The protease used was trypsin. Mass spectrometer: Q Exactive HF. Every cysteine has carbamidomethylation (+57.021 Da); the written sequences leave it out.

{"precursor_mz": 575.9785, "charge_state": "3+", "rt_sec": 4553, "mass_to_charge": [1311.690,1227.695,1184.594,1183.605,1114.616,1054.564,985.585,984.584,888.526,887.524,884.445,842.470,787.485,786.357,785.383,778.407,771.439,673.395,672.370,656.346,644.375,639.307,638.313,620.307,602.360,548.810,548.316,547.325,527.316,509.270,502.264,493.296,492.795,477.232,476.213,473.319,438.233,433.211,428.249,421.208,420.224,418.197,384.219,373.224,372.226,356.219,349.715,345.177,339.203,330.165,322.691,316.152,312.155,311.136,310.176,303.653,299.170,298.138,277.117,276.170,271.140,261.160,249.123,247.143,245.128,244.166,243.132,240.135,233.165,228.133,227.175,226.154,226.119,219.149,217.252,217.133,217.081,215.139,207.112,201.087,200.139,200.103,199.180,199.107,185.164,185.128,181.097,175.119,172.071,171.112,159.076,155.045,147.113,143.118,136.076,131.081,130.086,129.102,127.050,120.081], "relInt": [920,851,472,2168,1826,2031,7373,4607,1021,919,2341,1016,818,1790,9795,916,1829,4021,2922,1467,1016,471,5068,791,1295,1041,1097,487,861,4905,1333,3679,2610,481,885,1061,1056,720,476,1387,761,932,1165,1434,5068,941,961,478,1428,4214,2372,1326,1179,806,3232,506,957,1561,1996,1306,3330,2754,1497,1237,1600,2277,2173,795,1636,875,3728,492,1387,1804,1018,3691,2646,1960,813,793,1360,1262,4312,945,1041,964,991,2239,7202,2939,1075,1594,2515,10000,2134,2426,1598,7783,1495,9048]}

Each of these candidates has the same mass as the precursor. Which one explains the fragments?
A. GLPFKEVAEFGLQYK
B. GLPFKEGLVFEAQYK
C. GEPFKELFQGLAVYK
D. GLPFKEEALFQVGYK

B - GLPFKEGLVFEAQYK. b and y ions with a match: 13 for A, 15 for B, 2 for C and 9 for D.

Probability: 99%
Fragment annotation:
* 120.081 = F immonium
* 129.102 = y1-H2O
* 130.086 = y1-NH3
* 136.076 = Y immonium
* 143.118 = a2
* 147.113 = y1
* 171.112 = b2
* 310.176 = y2
* 373.224 = int. PFK
* 420.224 = y3-H2O
* 421.208 = y3-NH3
* 428.249 = int. KEGL
* 438.233 = y3
* 476.213 = int. FEAQ
* 502.264 = int. PFKE
* 509.270 = y4
* 620.307 = y5-H2O
* 638.313 = y5
* 644.375 = a6
* 656.346 = y11++
* 672.370 = b6
* 778.407 = y13++
* 785.383 = y6
* 842.470 = b8
* 884.445 = y7
* 1054.564 = y9
* 1183.605 = y10
* 1311.690 = y11
Likely interfering peptide: GNVILLEPTIAEAVKR (3+), giving b2 172.071, y1 175.119, b3 271.140, y4 473.319, y5 602.360, y6 673.395, y8 887.524, y9 984.584